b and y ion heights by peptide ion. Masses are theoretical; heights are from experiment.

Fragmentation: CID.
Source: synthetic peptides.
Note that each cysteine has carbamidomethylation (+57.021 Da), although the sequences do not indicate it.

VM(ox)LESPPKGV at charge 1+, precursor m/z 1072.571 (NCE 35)
400.255 → 6 = y4
497.308 → 100 = y5
584.340 → 50 = y6
673.323 → 3 = b6
713.383 → 3 = y7
770.375 → 1 = b7
826.467 → 9 = y8
898.470 → 4 = b8
955.492 → 10 = b9
973.502 → 3 = y9

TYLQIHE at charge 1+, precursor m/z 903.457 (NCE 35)
265.118 → 8 = b2
285.119 → 39 = y2
378.202 → 13 = b3
398.203 → 21 = y3
506.261 → 23 = b4
526.262 → 9 = y4
619.345 → 37 = b5
639.346 → 21 = y5
756.404 → 100 = b6
802.409 → 2 = y6

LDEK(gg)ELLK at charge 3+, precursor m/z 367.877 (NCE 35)
130.602 → 4 = y2++
147.113 → 10 = y1
187.144 → 3 = y3++
229.118 → 22 = b2
251.665 → 1 = y4++
260.197 → 17 = y2
300.653 → 13 = b4++
358.161 → 9 = b3
372.734 → 3 = y5++
373.281 → 14 = y3
421.716 → 6 = b6++
437.256 → 19 = y6++
478.258 → 4 = b7++
494.769 → 100 = y7++
502.324 → 19 = y4
600.299 → 2 = b4
729.341 → 3 = b5
744.461 → 2 = y5
842.425 → 3 = b6

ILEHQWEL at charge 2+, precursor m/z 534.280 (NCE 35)
227.175 → 5 = b2
261.145 → 4 = y2
356.218 → 2 = b3
404.211 → 7 = b6++
421.196 → 3 = y6++
447.224 → 5 = y3
468.732 → 100 = b7++
477.738 → 7 = y7++
493.277 → 4 = b4
575.282 → 1 = y4
621.336 → 6 = b5
712.341 → 3 = y5
807.415 → 28 = b6
841.384 → 10 = y6
936.457 → 42 = b7
954.468 → 2 = y7